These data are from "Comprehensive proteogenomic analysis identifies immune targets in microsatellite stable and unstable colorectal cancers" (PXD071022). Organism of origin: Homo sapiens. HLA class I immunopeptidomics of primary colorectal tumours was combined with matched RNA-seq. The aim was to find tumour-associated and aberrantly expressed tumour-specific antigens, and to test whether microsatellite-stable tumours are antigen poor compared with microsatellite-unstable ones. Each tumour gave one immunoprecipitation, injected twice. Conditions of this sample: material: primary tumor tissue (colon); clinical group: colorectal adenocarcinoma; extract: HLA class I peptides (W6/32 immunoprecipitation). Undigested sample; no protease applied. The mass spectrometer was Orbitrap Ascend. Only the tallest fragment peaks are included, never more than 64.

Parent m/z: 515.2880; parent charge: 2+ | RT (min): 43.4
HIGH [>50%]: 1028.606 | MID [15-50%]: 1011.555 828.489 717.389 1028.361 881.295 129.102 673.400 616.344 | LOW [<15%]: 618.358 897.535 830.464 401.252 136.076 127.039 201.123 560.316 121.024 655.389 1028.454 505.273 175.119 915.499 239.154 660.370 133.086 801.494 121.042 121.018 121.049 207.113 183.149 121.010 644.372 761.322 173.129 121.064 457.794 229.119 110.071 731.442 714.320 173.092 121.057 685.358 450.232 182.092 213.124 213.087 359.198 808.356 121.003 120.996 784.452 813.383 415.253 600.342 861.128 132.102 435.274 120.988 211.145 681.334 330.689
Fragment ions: {"175.119": "y1", "182.092": "b2-H2O", "330.689": "y6 2+", "359.198": "y7 2+", "450.232": "y4", "660.370": "y6", "717.389": "y7", "830.464": "y8"}
Call: QAIGPLTSSR
Reliability: 90%
Modified residues: none | Formula: C43H76N14O15 | Calculated monoisotopic mass: 1028.5615 Da | Error: -0.0 ppm | Source protein: Cullin-7 (CUL7, Q14999) | Position in protein: 1500-1509 | Measured neutral mass: 1028.561 Da | Stretches of unproven order: Q1-A2, P5-L6, T7-S9